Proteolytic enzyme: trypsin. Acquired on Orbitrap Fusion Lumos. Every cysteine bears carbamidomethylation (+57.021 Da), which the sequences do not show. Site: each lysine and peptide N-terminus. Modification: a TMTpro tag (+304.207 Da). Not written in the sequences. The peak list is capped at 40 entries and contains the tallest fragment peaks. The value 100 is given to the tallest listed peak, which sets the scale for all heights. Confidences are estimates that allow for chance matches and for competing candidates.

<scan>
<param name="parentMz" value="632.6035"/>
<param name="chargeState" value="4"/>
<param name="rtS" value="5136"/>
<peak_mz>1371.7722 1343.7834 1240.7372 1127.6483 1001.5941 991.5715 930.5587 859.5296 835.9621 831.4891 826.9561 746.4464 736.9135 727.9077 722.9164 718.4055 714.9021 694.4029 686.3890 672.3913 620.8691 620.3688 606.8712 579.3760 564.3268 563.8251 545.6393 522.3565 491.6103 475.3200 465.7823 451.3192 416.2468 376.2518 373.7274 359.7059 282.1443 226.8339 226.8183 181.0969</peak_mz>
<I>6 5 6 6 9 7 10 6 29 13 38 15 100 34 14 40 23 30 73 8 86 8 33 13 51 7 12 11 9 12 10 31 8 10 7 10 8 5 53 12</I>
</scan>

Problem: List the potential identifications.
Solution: AVQDLVASLM(ox)TSPSIN(deam)GAK (firm, 98%)

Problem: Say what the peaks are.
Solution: b4 (718.41); y1 (451.32); y4 (694.40); b5 (831.49); y3 (579.38); b2 (475.32); y2 (522.36); b1 (376.25); b6 (930.56); b7 (1001.59); y7 (991.57)

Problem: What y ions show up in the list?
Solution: y1, y2, y3, y4 and y7.